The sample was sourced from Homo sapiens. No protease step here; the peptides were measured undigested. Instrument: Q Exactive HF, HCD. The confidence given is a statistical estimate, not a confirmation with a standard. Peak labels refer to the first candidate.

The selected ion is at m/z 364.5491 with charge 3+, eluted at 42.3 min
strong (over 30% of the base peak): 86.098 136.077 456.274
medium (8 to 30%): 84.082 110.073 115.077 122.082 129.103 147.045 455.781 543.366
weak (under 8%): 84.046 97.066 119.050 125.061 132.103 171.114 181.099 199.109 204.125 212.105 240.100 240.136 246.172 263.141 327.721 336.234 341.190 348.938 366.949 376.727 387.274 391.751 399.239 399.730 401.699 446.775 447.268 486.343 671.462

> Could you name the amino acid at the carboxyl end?
It is leucine or isoleucine (L/I).

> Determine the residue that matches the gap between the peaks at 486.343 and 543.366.
Observed 57.023, residue mass 57.021, matched to glycine (G).

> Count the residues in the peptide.
The peptide has 9 residues.

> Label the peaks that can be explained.
132.103 = y(1) +L, 387.274 = y(3) +RV, 486.343 = y(4) +V, 543.366 = y(5) +G, 671.462 = y(6) +K, 336.234 = y(6)^2, 327.721 = y(6)-NH3^2, 391.751 = y(7)-H2O^2, 455.781 = y(8)-H2O^2, 456.274 = y(8)-NH3^2, 84.046 = imm E-H2O, 84.082 = imm K-NH3, 86.098 = imm L/I, 136.077 = imm Y

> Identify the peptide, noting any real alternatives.
YQEKGVRVL - secure, 99%